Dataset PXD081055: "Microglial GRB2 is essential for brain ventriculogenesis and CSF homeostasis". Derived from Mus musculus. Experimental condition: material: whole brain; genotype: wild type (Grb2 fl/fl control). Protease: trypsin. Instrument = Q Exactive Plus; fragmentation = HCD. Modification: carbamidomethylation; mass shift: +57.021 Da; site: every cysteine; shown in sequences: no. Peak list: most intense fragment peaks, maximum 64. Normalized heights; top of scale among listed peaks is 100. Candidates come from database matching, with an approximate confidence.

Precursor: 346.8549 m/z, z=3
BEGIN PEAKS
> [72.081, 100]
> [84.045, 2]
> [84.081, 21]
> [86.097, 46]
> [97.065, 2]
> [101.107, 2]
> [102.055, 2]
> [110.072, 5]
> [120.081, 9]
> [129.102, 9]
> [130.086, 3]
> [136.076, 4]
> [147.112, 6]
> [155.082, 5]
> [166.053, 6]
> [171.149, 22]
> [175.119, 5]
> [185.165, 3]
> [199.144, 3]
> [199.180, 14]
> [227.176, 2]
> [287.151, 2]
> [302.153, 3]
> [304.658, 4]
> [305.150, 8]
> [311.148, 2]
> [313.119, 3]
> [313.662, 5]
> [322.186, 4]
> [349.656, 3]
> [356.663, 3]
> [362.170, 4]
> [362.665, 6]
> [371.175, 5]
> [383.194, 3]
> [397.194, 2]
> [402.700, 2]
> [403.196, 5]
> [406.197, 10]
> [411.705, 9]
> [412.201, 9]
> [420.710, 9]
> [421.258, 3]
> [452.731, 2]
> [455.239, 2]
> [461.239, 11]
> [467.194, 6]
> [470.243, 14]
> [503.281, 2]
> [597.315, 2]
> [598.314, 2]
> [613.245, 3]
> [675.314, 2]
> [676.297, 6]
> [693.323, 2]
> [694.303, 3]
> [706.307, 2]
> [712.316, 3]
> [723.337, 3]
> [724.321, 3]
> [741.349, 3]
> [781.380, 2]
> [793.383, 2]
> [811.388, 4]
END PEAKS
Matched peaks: nothing assigned
Top hit: not identified
Observed mass: 1037.543 Da